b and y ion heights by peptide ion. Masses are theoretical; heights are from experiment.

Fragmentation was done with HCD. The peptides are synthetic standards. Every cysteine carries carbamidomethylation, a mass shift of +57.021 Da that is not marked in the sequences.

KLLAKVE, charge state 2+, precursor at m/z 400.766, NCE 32
m=148.060;h=874 y(1)
m=242.186;h=187 b(2)
m=247.129;h=500 y(2)
m=355.270;h=187 b(3)
m=375.224;h=999 y(3)
m=426.307;h=624 b(4)
m=446.261;h=812 y(4)
m=554.402;h=312 b(5)
m=559.345;h=999 y(5)
m=653.471;h=62 b(6)
m=672.429;h=624 y(6)

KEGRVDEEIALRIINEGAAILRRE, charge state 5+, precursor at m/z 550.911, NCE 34
m=343.185;h=428 b(6)^2
m=443.267;h=428 y(8)^2
m=472.228;h=143 b(8)^2
m=507.788;h=71 y(9)^2
m=528.770;h=71 b(9)^2
m=541.993;h=214 y(14)^3
m=564.288;h=71 b(10)^2
m=564.810;h=428 y(10)^2
m=565.672;h=999 y(15)^3
m=579.660;h=71 b(15)^3
m=603.367;h=928 y(16)^3
m=621.352;h=214 y(11)^2
m=641.681;h=71 b(17)^3
m=646.381;h=500 y(17)^3
m=677.894;h=214 y(12)^2
m=689.395;h=785 y(18)^3
m=727.738;h=143 y(19)^3

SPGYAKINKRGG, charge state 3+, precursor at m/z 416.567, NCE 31
m=185.092;h=90 b(2)
m=289.162;h=10 y(3)
m=322.696;h=40 y(6)^2
m=386.743;h=100 y(7)^2
m=416.222;h=20 b(8)^2
m=417.257;h=80 y(4)
m=422.262;h=150 y(8)^2
m=503.793;h=140 y(9)^2
m=531.300;h=190 y(5)
m=532.304;h=999 y(10)^2
m=580.830;h=150 y(11)^2
m=644.384;h=180 y(6)
m=772.479;h=80 y(7)
m=843.516;h=60 y(8)

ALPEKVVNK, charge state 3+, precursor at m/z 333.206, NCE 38
m=147.113;h=500 y(1)
m=185.128;h=250 b(2)
m=261.156;h=999 y(2)
m=360.224;h=539 y(3)
m=407.245;h=20 y(7)^2
m=459.293;h=300 y(4)
m=587.388;h=140 y(5)
m=716.430;h=80 y(6)

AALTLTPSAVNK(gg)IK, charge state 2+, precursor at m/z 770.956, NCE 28
m=143.081;h=10 b(2)
m=147.113;h=20 y(1)
m=256.166;h=60 b(3)
m=357.213;h=130 b(4)
m=470.297;h=50 b(5)
m=485.788;h=60 y(8)^2
m=502.335;h=10 y(3)
m=536.311;h=40 y(9)^2
m=571.345;h=80 b(6)
m=616.378;h=50 y(4)
m=643.377;h=20 y(11)^2
m=699.919;h=10 y(12)^2
m=715.446;h=30 y(5)
m=786.483;h=20 y(6)
m=873.515;h=40 y(7)
m=970.568;h=999 y(8)
m=1071.616;h=410 y(9)
m=1184.700;h=130 y(10)
m=1285.747;h=70 y(11)

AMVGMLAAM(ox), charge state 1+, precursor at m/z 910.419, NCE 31
m=166.053;h=749 y(1)
m=203.085;h=270 b(2)
m=237.090;h=999 y(2)
m=302.153;h=509 b(3)
m=308.127;h=559 y(3)
m=359.175;h=529 b(4)
m=421.212;h=430 y(4)
m=490.215;h=529 b(5)
m=552.252;h=150 y(5)
m=603.299;h=330 b(6)
m=674.336;h=140 b(7)

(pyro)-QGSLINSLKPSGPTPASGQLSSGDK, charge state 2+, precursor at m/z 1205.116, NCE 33
m=147.113;h=100 y(1)
m=256.093;h=10 b(3)
m=262.140;h=80 y(2)
m=319.161;h=150 y(3)
m=369.177;h=909 b(4)
m=406.193;h=250 y(4)
m=482.261;h=999 b(5)
m=493.225;h=390 y(5)
m=596.304;h=170 b(6)
m=606.309;h=190 y(6)
m=683.336;h=440 b(7)
m=734.368;h=60 y(7)
m=743.363;h=50 y(16)^2
m=791.389;h=170 y(8)
m=796.420;h=20 b(8)
m=807.410;h=140 y(17)^2
m=863.952;h=20 y(18)^2
m=878.421;h=180 y(9)
m=907.468;h=40 y(19)^2
m=949.458;h=40 y(10)
m=964.490;h=40 y(20)^2
m=1021.032;h=20 y(21)^2
m=1021.568;h=60 b(10)
m=1046.511;h=420 y(11)
m=1108.600;h=20 b(11)
m=1147.559;h=30 y(12)
m=1165.621;h=20 b(12)
m=1244.612;h=80 y(13)
m=1301.633;h=140 y(14)
m=1363.722;h=30 b(14)
m=1388.665;h=70 y(15)
m=1485.718;h=789 y(16)
m=1531.812;h=20 b(16)
m=1613.813;h=90 y(17)
m=1726.897;h=20 y(18)
m=1803.924;h=10 b(19)
m=1813.929;h=20 y(19)
m=1917.008;h=10 b(20)
m=1927.972;h=20 y(20)

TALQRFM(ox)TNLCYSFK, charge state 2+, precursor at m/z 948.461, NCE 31
m=147.113;h=500 y(1)
m=294.181;h=833 y(2)
m=381.213;h=999 y(3)
m=540.269;h=166 b(9)^2
m=544.277;h=666 y(4)
m=570.336;h=333 b(5)
m=596.811;h=333 b(10)^2
m=704.307;h=333 y(5)
m=862.418;h=166 y(13)^2
m=864.440;h=333 b(7)
m=931.434;h=333 y(7)
m=1079.530;h=333 b(9)
m=1192.614;h=500 b(10)
m=1352.645;h=333 b(11)
m=1515.708;h=166 b(12)
m=1602.740;h=333 b(13)

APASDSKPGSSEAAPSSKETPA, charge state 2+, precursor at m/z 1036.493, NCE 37
m=169.097;h=829 b(2)
m=187.108;h=999 y(2)
m=240.134;h=410 b(3)
m=288.155;h=320 y(3)
m=327.166;h=350 b(4)
m=442.193;h=669 b(5)
m=529.225;h=619 b(6)
m=545.293;h=130 y(5)
m=557.754;h=80 b(12)^2
m=593.273;h=80 b(13)^2
m=628.791;h=60 b(14)^2
m=632.325;h=60 y(6)
m=657.320;h=939 b(7)
m=754.373;h=100 b(8)
m=772.384;h=80 y(16)^2
m=811.394;h=50 b(9)
m=816.410;h=370 y(8)
m=887.447;h=100 y(9)
m=892.919;h=110 b(19)^2
m=898.427;h=60 b(10)
m=943.442;h=60 b(20)^2
m=958.484;h=50 y(10)
m=985.458;h=40 b(11)
m=1114.501;h=140 b(12)
m=1185.538;h=290 b(13)
m=1256.575;h=490 b(14)
m=1415.665;h=260 y(15)
m=1440.660;h=50 b(16)
m=1527.692;h=50 b(17)